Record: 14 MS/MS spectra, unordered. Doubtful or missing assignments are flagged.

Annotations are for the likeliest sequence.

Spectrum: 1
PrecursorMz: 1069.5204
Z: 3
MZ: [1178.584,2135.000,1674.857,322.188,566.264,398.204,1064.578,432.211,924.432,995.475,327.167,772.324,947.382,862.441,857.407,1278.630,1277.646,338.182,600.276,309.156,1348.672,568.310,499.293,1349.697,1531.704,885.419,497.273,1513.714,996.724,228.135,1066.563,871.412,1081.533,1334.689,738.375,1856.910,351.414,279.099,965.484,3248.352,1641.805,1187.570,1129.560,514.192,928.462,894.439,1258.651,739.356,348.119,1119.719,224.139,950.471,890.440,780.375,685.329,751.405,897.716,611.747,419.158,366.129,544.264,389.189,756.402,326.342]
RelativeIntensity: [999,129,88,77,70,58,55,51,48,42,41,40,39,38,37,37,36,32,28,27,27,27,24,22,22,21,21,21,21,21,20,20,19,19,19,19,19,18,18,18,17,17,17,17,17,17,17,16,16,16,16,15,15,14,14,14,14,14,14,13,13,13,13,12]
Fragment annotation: 322.188 = y2 | 600.276 = y4 | 772.324 = y6 | 885.419 = y7 | 1081.533 = y9 | 1178.584 = y10 | 1277.646 = y11 | 1348.672 = y12 | 1674.857 = y15 | 1531.704 = b15 | 514.192 = b5-H2O | 947.382 = b9-NH3 | 1513.714 = b15-H2O | 279.099 = internal-DY | 309.156 = internal-QPT-H2O | 327.167 = internal-QPT | 398.204 = internal-PTQA | 497.273 = internal-PTQAV | 568.310 = internal-PASALQ
Likeliest peptide: NDTSNPYATPASALQPTQAVPPVIGDYDFR selected as M+1
Match confidence: 0.90

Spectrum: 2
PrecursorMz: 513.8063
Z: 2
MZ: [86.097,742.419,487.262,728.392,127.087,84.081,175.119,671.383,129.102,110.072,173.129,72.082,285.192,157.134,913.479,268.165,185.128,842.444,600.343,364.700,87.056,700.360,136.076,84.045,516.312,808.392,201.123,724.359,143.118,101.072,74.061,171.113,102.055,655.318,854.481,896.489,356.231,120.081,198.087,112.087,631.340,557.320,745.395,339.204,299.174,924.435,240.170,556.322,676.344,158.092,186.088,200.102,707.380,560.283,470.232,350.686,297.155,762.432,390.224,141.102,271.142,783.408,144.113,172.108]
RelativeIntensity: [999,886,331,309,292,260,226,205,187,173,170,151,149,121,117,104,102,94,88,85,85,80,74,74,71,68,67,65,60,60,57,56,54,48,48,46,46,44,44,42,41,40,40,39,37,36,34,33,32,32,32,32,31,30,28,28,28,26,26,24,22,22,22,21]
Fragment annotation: 175.119 = y1 | 487.262 = y4 | 600.343 = y5 | 671.383 = y6 | 742.419 = y7 | 285.192 = b2 | 356.231 = b3 | 158.092 = y1-NH3 | 470.232 = y4-NH3 | 896.489 = y8-NH3 | 268.165 = b2-NH3 | 339.204 = b3-NH3 | 157.134 = internal-AL-CO | 185.128 = internal-AL | 74.061 = T immonium | 86.097 = L/I immonium | 87.056 = N immonium | 112.087 = R-NH3 immonium
Likeliest peptide: LK(carb)AALPNTR
Match confidence: 0.85

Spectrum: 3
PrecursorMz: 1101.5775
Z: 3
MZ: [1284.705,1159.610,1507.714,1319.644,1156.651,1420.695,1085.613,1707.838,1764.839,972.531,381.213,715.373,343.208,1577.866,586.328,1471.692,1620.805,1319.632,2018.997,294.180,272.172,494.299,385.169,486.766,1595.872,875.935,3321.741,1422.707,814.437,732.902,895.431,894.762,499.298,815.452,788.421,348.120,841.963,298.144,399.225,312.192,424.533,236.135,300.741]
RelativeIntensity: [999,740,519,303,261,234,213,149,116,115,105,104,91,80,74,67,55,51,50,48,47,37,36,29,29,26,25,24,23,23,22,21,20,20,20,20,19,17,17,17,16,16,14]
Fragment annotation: 272.172 = y2 | 343.208 = y3 | 499.298 = y5 | 586.328 = y6 | 715.373 = y7 | 814.437 = y8 | 1159.610 = y11 | 1319.644 = y12 | 1420.695 = y13 | 1507.714 = y14 | 1620.805 = y15 | 1707.838 = y16 | 2018.997 = y19 | 972.531 = b8 | 486.766 = b8^2 | 1085.613 = b9 | 1156.651 = b10 | 1284.705 = b11 | 1595.872 = b14 | 841.963 = b15^2 | 732.902 = b13-H2O^2 | 1577.866 = b14-H2O | 1422.707 = b26-NH3^2 | 294.180 = internal-PTL-H2O | 312.192 = internal-PTL | 399.225 = internal-PTLS
Likeliest peptide: LK(carb)ARPEAYIAQPTLSLSTC(cam)PTFVESGVAPR
Match confidence: 0.90

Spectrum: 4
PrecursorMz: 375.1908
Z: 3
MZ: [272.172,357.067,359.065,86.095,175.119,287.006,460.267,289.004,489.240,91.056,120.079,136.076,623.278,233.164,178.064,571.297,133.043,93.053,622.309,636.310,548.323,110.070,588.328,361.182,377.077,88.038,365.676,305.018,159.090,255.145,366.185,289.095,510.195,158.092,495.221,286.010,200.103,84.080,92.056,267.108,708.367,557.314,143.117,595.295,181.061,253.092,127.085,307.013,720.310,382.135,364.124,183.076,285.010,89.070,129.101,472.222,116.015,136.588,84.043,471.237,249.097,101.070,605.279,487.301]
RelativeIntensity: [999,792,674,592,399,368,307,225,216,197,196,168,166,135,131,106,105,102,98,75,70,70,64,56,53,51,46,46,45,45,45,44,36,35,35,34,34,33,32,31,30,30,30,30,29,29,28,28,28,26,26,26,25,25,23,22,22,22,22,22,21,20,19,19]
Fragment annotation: 175.119 = y1 | 272.172 = y2 | 136.588 = y2^2 | 495.221 = b4 | 623.278 = b6 | 158.092 = y1-NH3 | 255.145 = y2-NH3 | 364.124 = internal-EHD-H2O | 382.135 = internal-EHD | 84.043 = E-H2O immonium | 86.095 = L/I immonium | 88.038 = D immonium | 110.070 = H immonium
Likeliest peptide: IEHDAGLDPR selected as M+1
Match confidence: 0.95

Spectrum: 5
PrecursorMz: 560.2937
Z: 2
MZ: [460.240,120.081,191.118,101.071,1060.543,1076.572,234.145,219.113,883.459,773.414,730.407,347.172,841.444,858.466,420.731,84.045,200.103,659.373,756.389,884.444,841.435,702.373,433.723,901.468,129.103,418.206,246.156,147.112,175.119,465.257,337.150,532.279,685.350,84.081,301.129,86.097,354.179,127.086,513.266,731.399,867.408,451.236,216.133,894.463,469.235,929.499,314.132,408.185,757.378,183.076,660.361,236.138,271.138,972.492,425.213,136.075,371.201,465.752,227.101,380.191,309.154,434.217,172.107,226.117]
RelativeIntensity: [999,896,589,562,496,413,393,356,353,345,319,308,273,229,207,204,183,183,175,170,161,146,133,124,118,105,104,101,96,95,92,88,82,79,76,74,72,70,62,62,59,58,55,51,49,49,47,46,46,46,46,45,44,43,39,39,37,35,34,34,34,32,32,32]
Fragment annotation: 147.112 = y1 | 234.145 = y2 | 460.240 = y4 | 702.373 = y6 | 773.414 = y7 | 901.468 = y8 | 451.236 = y8^2 | 972.492 = y9 | 219.113 = b2 | 347.172 = b3 | 418.206 = b4 | 129.103 = y1-H2O | 216.133 = y2-H2O | 513.266 = y5-H2O | 685.350 = y6-NH3 | 756.389 = y7-NH3 | 883.459 = y8-H2O | 884.444 = y8-NH3 | 191.118 = a2 | 172.107 = internal-AQ-CO | 200.103 = internal-AQ | 227.101 = internal-PE | 271.138 = internal-AQA | 314.132 = internal-PES | 371.201 = internal-QAK(carb) | 84.045 = E-H2O immonium | 84.081 = K-NH3 immonium | 101.071 = Q immonium | 120.081 = F immonium
Likeliest peptide: FAQAK(carb)APESK
Match confidence: 0.90

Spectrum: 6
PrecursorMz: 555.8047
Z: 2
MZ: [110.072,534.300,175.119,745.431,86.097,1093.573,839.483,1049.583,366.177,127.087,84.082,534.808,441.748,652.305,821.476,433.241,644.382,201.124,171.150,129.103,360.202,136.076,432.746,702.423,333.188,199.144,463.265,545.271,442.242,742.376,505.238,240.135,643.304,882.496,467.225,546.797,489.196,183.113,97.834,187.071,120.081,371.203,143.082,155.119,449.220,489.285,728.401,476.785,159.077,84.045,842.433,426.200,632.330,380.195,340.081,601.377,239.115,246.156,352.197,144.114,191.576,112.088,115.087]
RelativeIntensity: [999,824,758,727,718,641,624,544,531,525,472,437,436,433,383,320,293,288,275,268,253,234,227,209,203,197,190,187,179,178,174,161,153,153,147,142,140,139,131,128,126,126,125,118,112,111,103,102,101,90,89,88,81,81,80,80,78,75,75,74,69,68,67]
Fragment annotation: 175.119 = y1 | 246.156 = y2 | 360.202 = y4 | 644.382 = y6 | 745.431 = y7 | 882.496 = y8 | 441.748 = y8^2 | 366.177 = b3 | 467.225 = b4 | 728.401 = y7-NH3 | 432.746 = y8-H2O^2 | 489.285 = y9-H2O^2 | 449.220 = b4-H2O | 201.124 = a2 | 546.797 = prec-H2O^2 | 352.197 = internal-LHT | 86.097 = L/I immonium | 110.072 = H immonium | 112.088 = R-NH3 immonium
Likeliest peptide: DLHTLK(carb)GGAR
Match confidence: 0.85

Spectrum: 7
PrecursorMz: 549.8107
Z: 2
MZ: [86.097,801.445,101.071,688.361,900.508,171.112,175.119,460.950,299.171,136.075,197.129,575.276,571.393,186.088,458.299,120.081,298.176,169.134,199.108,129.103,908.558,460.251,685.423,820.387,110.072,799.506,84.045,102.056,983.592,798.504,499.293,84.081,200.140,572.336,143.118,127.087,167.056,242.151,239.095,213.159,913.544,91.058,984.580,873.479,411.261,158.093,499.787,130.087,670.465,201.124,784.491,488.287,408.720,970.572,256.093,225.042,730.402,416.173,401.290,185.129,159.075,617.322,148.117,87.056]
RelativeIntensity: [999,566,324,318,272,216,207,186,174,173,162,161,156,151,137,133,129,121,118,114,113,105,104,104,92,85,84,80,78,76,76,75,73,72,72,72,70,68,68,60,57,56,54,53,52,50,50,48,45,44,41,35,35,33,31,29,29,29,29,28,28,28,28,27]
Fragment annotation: 175.119 = y1 | 460.251 = y3 | 575.276 = y4 | 688.361 = y5 | 801.445 = y6 | 900.508 = y7 | 499.293 = y8^2 | 199.108 = b2 | 298.176 = b3 | 411.261 = b4 | 158.093 = y1-NH3 | 171.112 = a2 | 169.134 = internal-PV-CO | 197.129 = internal-PV | 213.159 = internal-VL | 86.097 = L/I immonium
Likeliest peptide: TPVLLDE(cam)VR
Match confidence: 0.70

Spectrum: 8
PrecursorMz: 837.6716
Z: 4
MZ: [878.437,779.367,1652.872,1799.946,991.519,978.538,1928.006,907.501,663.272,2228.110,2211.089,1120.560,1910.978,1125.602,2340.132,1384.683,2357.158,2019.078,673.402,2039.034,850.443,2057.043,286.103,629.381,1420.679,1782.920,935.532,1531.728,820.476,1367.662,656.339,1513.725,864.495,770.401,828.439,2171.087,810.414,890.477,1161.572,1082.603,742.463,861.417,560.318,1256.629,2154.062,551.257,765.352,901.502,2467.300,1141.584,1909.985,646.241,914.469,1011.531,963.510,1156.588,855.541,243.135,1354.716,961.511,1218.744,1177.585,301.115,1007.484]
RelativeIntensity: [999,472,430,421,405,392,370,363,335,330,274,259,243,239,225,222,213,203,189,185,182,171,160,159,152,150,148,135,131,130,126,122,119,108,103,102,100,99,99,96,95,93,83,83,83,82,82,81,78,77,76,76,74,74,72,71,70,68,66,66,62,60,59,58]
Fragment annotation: 850.443 = b25^3 | 878.437 = y7-H2O | 1384.683 = y12-NH3
Likeliest peptide: IALVDDNPAAGGQIWRDGPHASLPPHAREMR
Match confidence: 0.20
Could also be: EAGFFSISGNLATQFIQAVGWGM(ox)ASAIKGDTR selected as M+1 - 0.05
More than one sequence is compatible with the scan.

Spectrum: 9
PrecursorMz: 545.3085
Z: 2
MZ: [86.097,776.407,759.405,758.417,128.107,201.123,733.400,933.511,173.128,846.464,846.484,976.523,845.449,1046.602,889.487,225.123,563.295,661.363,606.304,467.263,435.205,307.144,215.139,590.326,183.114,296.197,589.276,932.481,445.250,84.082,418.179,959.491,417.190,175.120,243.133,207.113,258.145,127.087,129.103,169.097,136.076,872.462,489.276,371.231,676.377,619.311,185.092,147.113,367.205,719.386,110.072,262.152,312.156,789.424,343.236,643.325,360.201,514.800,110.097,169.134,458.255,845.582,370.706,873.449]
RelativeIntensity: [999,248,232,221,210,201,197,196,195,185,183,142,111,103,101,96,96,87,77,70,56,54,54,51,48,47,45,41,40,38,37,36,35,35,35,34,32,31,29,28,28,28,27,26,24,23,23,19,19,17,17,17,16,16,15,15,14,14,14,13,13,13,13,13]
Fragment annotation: 147.113 = y1 | 307.144 = y2 | 435.205 = y3 | 606.304 = y4 | 719.386 = y5 | 360.201 = y5^2 | 776.407 = y6 | 889.487 = y7 | 445.250 = y7^2 | 976.523 = y8 | 201.123 = b2 | 371.231 = b4 | 129.103 = y1-H2O | 417.190 = y3-H2O | 418.179 = y3-NH3 | 589.276 = y4-NH3 | 872.462 = y7-NH3 | 959.491 = y8-NH3 | 183.114 = b2-H2O | 296.197 = b3-H2O | 173.128 = a2 | 343.236 = a4 | 258.145 = internal-SLG | 84.082 = K-NH3 immonium | 86.097 = L/I immonium
Likeliest peptide: ISLGIK(carb)QC(cam)K
Match confidence: 0.90

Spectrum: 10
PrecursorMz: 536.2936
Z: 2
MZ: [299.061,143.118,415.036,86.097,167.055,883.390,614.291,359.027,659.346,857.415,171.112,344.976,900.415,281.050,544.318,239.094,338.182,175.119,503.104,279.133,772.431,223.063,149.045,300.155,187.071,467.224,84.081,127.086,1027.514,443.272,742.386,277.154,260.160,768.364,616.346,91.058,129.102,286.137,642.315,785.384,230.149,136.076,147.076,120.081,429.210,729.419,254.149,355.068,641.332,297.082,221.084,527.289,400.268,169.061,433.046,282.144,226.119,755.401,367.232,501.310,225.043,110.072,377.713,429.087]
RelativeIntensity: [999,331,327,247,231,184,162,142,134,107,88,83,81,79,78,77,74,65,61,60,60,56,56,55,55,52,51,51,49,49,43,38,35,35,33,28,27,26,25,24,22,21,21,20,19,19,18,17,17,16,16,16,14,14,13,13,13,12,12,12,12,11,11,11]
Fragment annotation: 175.119 = y1 | 443.272 = y3 | 544.318 = y4 | 659.346 = y5 | 772.431 = y6 | 187.071 = b2 | 300.155 = b3 | 641.332 = y5-H2O | 642.315 = y5-NH3 | 755.401 = y6-NH3 | 377.713 = y6-H2O^2 | 169.061 = b2-H2O | 282.144 = b3-H2O | 527.289 = prec-H2O^2 | 86.097 = L/I immonium
Likeliest peptide: EGLLDTPK(carb)R
Match confidence: 0.90

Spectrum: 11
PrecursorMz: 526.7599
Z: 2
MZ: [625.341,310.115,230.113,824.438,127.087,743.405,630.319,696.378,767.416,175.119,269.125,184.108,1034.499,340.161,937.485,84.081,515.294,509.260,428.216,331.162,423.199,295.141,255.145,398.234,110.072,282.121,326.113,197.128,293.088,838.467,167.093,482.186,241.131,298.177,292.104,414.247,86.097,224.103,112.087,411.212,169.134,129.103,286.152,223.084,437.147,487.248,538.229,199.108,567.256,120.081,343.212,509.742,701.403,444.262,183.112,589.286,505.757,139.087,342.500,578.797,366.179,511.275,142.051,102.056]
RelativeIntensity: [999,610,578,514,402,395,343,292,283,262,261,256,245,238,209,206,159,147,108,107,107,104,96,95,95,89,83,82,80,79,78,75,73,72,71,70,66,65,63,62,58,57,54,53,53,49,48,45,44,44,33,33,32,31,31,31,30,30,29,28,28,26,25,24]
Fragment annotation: 175.119 = y1 | 343.212 = y3 | 515.294 = y5 | 630.319 = y6 | 743.405 = y7 | 937.485 = y8 | 310.115 = b2 | 423.199 = b3 | 538.229 = b4 | 255.145 = y2-NH3 | 292.104 = b2-H2O | 282.121 = a2 | 86.097 = L/I immonium | 110.072 = H immonium | 112.087 = R-NH3 immonium
Likeliest peptide: DH(cam)LDATAPR
Match confidence: 0.60
Could also be: D(cam)HLDATAPR - 0.15
These differ only in where the modification sits.

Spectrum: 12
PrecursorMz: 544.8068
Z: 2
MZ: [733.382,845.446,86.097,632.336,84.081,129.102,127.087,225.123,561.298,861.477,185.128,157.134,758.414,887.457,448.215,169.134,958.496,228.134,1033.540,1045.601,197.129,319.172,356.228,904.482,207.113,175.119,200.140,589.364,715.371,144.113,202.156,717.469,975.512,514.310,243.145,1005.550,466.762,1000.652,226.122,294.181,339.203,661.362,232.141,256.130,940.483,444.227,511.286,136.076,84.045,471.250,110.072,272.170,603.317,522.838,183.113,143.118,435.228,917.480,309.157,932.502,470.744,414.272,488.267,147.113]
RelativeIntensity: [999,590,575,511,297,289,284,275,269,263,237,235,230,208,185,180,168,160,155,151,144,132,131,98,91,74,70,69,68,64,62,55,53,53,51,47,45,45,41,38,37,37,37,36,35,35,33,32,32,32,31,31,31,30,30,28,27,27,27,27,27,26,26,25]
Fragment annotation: 175.119 = y1 | 232.141 = y2 | 319.172 = y3 | 448.215 = y4 | 561.298 = y5 | 632.336 = y6 | 733.382 = y7 | 904.482 = y8 | 975.512 = y9 | 488.267 = y9^2 | 185.128 = b2 | 356.228 = b3 | 715.371 = y7-H2O | 887.457 = y8-NH3 | 958.496 = y9-NH3 | 339.203 = b3-NH3 | 511.286 = b5-NH3 | 157.134 = a2 | 243.145 = internal-AK(carb) | 84.045 = E-H2O immonium | 86.097 = L/I immonium
Likeliest peptide: IAK(carb)TALESGR
Match confidence: 0.90

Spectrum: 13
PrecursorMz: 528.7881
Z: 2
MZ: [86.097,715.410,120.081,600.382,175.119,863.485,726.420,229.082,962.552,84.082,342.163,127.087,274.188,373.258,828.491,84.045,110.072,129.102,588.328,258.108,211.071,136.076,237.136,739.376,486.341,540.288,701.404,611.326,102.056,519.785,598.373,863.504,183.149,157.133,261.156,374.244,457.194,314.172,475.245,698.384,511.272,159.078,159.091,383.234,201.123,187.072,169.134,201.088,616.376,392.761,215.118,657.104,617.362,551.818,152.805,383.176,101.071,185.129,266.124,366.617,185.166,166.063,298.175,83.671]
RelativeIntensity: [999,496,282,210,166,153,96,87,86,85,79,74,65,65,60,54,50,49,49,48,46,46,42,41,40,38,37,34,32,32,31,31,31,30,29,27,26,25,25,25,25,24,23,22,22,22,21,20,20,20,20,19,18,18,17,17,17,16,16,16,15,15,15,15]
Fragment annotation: 175.119 = y1 | 274.188 = y2 | 373.258 = y3 | 486.341 = y4 | 600.382 = y5 | 715.410 = y6 | 828.491 = y7 | 229.082 = b2 | 342.163 = b3 | 457.194 = b4 | 698.384 = y6-NH3 | 211.071 = b2-H2O | 201.088 = a2 | 314.172 = a3 | 519.785 = prec-H2O^2 | 157.133 = internal-AL-CO | 185.129 = internal-AL | 84.045 = E-H2O immonium | 86.097 = L/I immonium | 102.056 = E immonium
Likeliest peptide: (fo)-EALDNLVVR
Match confidence: 0.85

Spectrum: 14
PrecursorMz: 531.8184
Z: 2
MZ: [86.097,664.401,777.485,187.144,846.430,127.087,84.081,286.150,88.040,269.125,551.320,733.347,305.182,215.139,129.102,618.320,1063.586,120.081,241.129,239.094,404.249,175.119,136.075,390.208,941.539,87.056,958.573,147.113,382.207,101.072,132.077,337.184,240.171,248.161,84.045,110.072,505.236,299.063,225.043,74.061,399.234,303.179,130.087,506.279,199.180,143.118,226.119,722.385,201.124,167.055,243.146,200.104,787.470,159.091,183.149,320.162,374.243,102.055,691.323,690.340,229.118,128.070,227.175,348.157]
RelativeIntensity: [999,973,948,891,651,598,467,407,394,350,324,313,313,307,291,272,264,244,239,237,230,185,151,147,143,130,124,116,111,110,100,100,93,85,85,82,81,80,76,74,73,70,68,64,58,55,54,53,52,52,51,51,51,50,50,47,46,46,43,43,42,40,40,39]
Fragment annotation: 147.113 = y1 | 248.161 = y2 | 305.182 = y3 | 404.249 = y4 | 551.320 = y5 | 664.401 = y6 | 777.485 = y7 | 286.150 = b2 | 399.234 = b3 | 129.102 = y1-H2O | 130.087 = y1-NH3 | 269.125 = b2-NH3 | 382.207 = b3-NH3 | 87.056 = a1 | 199.180 = internal-IL-CO | 227.175 = internal-IL | 374.243 = internal-ILF | 74.061 = T immonium | 84.081 = K-NH3 immonium | 86.097 = L/I immonium | 120.081 = F immonium
Likeliest peptide: NK(carb)ILFVGTK
Match confidence: 0.90

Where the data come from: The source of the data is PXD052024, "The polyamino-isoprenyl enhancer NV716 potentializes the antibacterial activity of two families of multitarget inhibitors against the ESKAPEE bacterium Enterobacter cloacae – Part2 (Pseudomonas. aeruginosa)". Species: Pseudomonas aeruginosa BWHPSA046. Target proteins of the cyclophostin/cyclipostin analog inhibitor probe CyC32yne were captured from a total lysate of Pseudomonas aeruginosa PAO1 by click-chemistry activity-based protein profiling. Probe-treated lysate was compared with a DMSO control lysate by label-free proteomics. The sample was digested using trypsin. What were the spectra measured on? Q Exactive Plus. Peaks come from MaxQuant's processed lists, in which most multiply charged fragments are given as 1+.